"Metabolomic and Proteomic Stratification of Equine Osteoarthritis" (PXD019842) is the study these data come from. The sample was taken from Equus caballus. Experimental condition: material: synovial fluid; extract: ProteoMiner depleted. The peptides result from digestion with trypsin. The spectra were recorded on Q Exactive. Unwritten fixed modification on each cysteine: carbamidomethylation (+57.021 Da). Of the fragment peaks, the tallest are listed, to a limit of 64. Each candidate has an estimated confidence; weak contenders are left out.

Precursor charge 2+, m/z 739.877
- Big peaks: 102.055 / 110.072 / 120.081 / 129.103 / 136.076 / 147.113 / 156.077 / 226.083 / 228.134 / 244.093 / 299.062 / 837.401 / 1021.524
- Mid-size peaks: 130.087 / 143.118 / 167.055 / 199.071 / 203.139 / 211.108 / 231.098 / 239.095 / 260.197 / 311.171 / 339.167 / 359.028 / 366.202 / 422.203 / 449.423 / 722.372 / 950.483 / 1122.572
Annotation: 102.055 is a1, 129.103 is y1-H2O, 130.087 is y1-NH3, 147.113 is y1, 226.083 is b2-H2O, 228.134 is int(NL), 231.098 is int(TE), 244.093 is b2, 260.197 is y2, 339.167 is b3-H2O, 722.372 is y6, 837.401 is y7, 950.483 is y8, 1021.524 is y9, 1122.572 is y10
Sequences that fit: {"ENLTALDMTTELK": "high, 99%"}
PTMs: none; Calculated monoisotopic mass: 1477.7334 Da; Cleavages seen: 8 of 12; Residues the ladder does not order: E1-N2, M8-E11